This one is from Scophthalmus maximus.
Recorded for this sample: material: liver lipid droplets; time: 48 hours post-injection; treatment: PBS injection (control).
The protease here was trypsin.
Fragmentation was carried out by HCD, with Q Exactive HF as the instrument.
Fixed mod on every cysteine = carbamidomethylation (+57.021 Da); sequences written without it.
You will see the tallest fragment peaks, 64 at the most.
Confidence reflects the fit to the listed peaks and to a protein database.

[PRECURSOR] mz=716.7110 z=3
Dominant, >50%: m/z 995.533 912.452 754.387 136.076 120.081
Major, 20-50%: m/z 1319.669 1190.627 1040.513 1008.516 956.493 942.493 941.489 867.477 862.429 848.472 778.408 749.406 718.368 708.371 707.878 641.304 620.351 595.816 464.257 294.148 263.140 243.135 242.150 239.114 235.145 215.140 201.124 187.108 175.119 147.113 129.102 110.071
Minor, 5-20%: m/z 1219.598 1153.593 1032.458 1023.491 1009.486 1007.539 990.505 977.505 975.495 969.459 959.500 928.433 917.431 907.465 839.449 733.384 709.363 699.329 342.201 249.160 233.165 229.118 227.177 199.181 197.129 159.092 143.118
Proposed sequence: LHFQDLLQLQYEGVAVM[Oxidation]K
Match probability: 99%
Modified residues: oxidation on M17 | Monoisotopic mass: 2147.1085 Da | Mass error: +1.2 ppm | Bond coverage: 10 of 17 | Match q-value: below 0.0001 | Residues the ladder does not order: L1-D5, Y11-E12, G13-V14, A15-V16
Labelled peaks: immonium H = 110.071; immonium F = 120.081; y_1-H2O+ = 129.102; immonium Y = 136.076; y_1+ = 147.113; y_2+ = 294.148; int. DLL = 342.201; y_4+ = 464.257; y_6+ = 620.351; b_5+ = 641.304; b_6+ = 754.387; b_7+ = 867.477; y_8+ = 912.452; b_8+ = 995.533; y_9-NH3+ = 1023.491; y_9+ = 1040.513; y_10+ = 1153.593